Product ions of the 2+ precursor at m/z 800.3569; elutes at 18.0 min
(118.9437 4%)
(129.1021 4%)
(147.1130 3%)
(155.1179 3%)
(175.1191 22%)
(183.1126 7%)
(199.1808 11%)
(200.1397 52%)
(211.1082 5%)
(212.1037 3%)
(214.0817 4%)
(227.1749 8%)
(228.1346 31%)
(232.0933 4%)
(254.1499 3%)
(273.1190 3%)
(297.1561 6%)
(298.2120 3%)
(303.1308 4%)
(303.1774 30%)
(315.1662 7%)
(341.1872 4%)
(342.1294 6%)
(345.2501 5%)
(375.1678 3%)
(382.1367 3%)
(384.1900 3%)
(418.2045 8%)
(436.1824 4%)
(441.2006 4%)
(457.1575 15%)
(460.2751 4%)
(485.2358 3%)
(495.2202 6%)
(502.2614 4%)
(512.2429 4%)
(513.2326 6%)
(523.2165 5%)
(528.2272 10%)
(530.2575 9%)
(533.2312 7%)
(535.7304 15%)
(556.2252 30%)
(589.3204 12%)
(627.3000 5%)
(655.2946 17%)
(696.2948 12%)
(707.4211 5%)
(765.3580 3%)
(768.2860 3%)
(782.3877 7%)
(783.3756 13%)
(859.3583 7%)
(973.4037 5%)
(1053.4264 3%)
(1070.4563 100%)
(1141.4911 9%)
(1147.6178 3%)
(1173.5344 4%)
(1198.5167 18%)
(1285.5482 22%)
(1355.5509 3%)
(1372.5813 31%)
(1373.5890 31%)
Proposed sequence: NLSSGAPNYYDDQR (confident, 99%)
Matched intensity: 69%
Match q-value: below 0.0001
Protein: Probable tRNA pseudouridine synthase D 1 (truD1, Q6M1A3)
Taxon: Methanococcus maripaludis
Residues the ladder does not order: N1-L2
Peaks accounted for: 175.12 [y1], 303.18 [y2], 418.20 [y3], 533.23 [y4], 696.29 [y5], 859.36 [y6], 973.40 [y7], 1070.46 [y8], 535.73 [y8++], 1141.49 [y9], 1198.52 [y10], 1285.55 [y11], 1372.58 [y12], 228.13 [b2], 315.17 [b3], 530.26 [b6], 1053.43 [y8-NH3], 1355.55 [y12-NH3], 211.11 [b2-NH3], 297.16 [b3-H2O], 384.19 [b4-H2O], 512.24 [b6-H2O], 513.23 [b6-NH3], 200.14 [a2], 502.26 [a6], 212.10 [internal PN], 214.08 [internal SSG-H2O], 232.09 [internal SSG], 303.13 [internal SSGA], 375.17 [internal PNY], 768.29 [internal PNYYDD], 1373.59 [y12 iso1]

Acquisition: Organisms in this study: Nitratidesulfovibrio vulgaris str. Hildenborough and Methanococcus maripaludis S2. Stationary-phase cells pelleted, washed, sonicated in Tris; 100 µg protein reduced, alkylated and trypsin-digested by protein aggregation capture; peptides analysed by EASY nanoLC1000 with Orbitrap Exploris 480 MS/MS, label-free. The protease used was trypsin. Acquisition: HCD on Orbitrap Exploris 480.